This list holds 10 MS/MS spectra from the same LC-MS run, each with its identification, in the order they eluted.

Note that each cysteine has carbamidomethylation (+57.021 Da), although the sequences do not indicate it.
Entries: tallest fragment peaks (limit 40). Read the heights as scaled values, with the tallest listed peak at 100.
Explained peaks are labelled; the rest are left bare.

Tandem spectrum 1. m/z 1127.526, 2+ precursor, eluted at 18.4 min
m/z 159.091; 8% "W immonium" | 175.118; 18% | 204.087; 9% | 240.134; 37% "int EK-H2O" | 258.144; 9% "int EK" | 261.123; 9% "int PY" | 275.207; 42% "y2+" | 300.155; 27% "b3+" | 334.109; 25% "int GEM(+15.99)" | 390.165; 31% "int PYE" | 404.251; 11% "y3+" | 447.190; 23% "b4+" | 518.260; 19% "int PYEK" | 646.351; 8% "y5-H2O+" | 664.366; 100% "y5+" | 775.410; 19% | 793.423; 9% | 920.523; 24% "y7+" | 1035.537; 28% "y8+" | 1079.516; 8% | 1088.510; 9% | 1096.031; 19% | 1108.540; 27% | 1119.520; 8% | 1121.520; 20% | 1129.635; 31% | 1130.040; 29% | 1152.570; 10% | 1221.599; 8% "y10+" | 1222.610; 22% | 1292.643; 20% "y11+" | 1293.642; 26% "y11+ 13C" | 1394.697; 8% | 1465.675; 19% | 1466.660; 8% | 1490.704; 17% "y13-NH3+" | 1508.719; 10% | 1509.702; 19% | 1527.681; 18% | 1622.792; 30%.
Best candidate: LGEM(+15.99)WNNTAADDKQPYEKK - 99%
Calculated monoisotopic mass: 2253.0372 Da
Protein match: High mobility group protein B1 (HMGB1, P09429)
Location: 129-147

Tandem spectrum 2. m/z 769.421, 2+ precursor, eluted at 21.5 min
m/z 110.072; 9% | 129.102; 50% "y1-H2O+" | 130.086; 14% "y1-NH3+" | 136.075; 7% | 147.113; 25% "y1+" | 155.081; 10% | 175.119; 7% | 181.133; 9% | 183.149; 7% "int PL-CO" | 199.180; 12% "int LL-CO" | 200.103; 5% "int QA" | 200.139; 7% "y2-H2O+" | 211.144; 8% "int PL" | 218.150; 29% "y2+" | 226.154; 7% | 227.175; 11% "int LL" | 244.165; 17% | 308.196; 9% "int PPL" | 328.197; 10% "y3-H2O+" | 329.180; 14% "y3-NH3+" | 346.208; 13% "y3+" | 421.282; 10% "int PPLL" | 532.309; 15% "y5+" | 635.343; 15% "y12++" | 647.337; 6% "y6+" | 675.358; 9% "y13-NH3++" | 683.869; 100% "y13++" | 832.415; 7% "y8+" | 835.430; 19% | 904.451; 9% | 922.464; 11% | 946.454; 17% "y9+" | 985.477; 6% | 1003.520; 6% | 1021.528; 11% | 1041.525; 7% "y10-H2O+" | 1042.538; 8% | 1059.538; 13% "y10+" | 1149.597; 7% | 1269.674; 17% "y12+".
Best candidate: (+43.01)-KPPLLNNADSVQAK - 99%
Calculated monoisotopic mass: 1536.8260 Da
Protein match: Poly [ADP-ribose] polymerase 1 (PARP1, P09874)
Location: 748-761

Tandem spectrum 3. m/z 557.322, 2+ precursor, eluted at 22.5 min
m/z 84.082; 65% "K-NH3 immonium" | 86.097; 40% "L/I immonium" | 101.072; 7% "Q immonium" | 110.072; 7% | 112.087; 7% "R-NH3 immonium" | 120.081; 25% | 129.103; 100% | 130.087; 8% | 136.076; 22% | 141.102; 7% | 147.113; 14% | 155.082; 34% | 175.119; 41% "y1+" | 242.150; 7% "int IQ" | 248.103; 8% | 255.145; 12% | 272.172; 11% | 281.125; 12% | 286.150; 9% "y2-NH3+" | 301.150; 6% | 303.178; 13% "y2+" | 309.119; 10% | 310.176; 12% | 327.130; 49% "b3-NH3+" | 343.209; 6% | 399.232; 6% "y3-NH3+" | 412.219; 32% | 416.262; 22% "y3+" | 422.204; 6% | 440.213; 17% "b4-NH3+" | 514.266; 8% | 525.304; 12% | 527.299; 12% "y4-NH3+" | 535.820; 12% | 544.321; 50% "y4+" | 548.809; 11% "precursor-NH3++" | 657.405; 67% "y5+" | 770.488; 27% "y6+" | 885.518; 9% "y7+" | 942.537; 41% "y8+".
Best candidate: (+43.01)-KGDIIQLQR - 99%
Calculated monoisotopic mass: 1112.6302 Da
Protein match: Bifunctional glutamate/proline--tRNA ligase (EPRS1, P07814)
Location: 666-674

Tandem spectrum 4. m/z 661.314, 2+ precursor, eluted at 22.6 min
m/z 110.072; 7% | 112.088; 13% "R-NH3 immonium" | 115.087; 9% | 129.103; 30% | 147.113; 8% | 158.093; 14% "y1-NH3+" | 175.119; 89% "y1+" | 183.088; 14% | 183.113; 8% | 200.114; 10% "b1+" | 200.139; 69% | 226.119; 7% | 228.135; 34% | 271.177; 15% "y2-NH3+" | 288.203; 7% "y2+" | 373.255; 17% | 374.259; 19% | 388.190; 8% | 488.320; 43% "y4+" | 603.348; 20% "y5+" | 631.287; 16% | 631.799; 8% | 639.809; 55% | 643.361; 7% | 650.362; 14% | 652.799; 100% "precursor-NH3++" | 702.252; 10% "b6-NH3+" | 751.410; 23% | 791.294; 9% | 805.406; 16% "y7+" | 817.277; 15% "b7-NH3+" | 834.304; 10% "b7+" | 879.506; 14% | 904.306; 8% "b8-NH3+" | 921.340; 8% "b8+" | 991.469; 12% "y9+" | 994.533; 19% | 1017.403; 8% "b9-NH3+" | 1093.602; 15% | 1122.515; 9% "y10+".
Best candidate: (+43.01)-RMGESDDSILR - 99%
Calculated monoisotopic mass: 1320.6092 Da
Protein match: Small ribosomal subunit protein eS21 (RPS21, P63220)
Location: 61-71

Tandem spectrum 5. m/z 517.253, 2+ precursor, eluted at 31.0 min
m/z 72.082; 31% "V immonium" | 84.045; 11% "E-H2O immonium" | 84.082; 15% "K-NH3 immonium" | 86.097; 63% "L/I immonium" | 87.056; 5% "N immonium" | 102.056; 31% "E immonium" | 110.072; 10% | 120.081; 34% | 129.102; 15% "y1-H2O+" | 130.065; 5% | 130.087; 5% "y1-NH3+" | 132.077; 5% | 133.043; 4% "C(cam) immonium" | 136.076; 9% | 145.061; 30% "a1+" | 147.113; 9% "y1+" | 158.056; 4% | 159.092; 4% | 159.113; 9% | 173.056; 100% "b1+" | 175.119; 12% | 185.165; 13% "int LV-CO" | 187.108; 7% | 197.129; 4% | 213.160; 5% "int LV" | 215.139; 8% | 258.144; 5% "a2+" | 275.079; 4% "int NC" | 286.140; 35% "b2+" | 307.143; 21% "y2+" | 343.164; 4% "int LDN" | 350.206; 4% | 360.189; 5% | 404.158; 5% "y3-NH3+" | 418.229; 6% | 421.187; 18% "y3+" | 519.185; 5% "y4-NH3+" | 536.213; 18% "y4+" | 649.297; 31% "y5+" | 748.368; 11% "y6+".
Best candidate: (+43.01)-ELVLDNCK - 99%
Calculated monoisotopic mass: 1032.4910 Da
Protein match: Acidic leucine-rich nuclear phosphoprotein 32 family member B (ANP32B, Q92688)
Location: 21-28

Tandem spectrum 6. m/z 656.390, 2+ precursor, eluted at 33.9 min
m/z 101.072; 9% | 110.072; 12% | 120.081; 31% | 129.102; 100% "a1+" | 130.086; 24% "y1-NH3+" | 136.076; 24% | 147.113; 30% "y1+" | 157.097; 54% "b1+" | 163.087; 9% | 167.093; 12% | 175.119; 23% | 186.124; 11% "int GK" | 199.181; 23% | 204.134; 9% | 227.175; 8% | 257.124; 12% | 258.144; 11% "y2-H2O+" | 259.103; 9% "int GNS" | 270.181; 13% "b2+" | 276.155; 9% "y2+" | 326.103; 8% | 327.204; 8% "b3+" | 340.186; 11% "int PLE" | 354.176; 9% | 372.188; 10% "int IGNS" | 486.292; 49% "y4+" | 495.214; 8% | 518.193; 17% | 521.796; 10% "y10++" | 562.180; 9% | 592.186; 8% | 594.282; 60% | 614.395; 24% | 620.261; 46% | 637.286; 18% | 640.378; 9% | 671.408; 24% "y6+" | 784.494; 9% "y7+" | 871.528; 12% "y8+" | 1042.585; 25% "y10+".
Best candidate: (+43.01)-LIGNSLGKPLEK - 90%
Calculated monoisotopic mass: 1310.7558 Da
Protein match: Rab3 GTPase-activating protein catalytic subunit (RAB3GAP1, Q15042)
Location: 39-50

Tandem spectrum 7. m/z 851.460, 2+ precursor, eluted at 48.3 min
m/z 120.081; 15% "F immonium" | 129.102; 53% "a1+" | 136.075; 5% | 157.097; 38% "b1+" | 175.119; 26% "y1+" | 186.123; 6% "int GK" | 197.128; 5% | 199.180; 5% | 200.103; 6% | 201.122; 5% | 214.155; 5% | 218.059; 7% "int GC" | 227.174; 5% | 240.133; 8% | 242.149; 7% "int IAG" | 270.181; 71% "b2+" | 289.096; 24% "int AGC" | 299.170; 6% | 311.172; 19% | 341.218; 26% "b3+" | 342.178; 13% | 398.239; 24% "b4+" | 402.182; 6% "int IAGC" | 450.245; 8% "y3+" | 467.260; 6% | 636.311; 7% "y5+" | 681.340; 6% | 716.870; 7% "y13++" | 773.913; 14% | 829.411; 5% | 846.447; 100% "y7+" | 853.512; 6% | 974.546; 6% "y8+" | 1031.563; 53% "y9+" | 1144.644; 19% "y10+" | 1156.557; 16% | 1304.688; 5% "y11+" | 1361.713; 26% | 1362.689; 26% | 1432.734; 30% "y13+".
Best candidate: (+43.01)-LIAGCIGKPLGEQFR - 99%
Calculated monoisotopic mass: 1700.9032 Da
Protein match: Exportin-5 (XPO5, Q9HAV4)
Location: 1153-1167

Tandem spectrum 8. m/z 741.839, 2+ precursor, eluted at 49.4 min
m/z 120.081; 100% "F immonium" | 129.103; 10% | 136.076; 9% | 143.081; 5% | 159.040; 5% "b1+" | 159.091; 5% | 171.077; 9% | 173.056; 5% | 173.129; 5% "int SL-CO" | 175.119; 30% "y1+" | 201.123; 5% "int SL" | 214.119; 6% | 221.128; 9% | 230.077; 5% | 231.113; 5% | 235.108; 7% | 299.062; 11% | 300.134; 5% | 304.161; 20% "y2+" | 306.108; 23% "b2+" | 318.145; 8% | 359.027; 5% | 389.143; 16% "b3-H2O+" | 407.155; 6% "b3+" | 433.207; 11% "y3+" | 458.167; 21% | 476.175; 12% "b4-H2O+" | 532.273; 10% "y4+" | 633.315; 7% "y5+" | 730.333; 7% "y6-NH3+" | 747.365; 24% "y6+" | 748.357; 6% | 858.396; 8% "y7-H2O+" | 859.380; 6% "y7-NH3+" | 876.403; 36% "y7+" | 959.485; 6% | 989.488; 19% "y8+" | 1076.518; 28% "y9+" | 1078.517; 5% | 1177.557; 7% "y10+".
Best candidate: (+43.01)-DFTSLENTVEER - 99%
Calculated monoisotopic mass: 1481.6634 Da
Protein match: Cytoskeleton-associated protein 4 (CKAP4, Q07065)
Location: 229-240

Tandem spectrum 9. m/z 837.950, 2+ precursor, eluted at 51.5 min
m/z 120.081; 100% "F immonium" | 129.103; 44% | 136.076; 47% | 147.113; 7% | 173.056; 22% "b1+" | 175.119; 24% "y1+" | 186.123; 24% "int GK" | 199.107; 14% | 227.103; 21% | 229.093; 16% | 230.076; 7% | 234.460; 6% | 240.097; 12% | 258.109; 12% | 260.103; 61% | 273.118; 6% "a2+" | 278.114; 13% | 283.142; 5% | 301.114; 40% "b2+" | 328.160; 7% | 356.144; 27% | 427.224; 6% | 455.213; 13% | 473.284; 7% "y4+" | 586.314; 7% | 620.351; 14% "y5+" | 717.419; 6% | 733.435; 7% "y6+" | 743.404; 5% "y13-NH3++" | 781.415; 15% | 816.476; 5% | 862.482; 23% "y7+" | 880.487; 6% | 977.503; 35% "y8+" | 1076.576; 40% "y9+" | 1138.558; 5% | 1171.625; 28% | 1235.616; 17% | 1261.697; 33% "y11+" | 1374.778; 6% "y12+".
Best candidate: (+43.01)-EQIGKVDEIFGQLR - 90%
Calculated monoisotopic mass: 1673.8737 Da
Protein match: H/ACA ribonucleoprotein complex subunit 1 (GAR1, Q9NY12)
Location: 108-121

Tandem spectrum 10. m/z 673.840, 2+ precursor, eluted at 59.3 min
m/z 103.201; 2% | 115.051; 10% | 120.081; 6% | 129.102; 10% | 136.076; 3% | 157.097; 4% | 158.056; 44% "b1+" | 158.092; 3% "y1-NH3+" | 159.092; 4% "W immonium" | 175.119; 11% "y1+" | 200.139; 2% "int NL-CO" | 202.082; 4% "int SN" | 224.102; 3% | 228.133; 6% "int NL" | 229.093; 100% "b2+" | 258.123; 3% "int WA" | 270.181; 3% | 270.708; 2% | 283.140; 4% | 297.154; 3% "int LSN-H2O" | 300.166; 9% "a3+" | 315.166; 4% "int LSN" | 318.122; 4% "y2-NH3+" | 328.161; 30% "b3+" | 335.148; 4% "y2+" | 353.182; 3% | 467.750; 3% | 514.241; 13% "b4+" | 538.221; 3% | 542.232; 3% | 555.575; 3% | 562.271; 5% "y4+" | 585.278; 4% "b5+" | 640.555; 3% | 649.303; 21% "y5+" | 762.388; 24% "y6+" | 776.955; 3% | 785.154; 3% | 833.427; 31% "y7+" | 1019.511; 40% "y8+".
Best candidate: (+43.01)-NAVWALSNLCR - 90%
Calculated monoisotopic mass: 1345.6561 Da

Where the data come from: The sample was sourced from Homo sapiens. Peptides were produced with trypsin as the protease. Method used for fragmentation: HCD.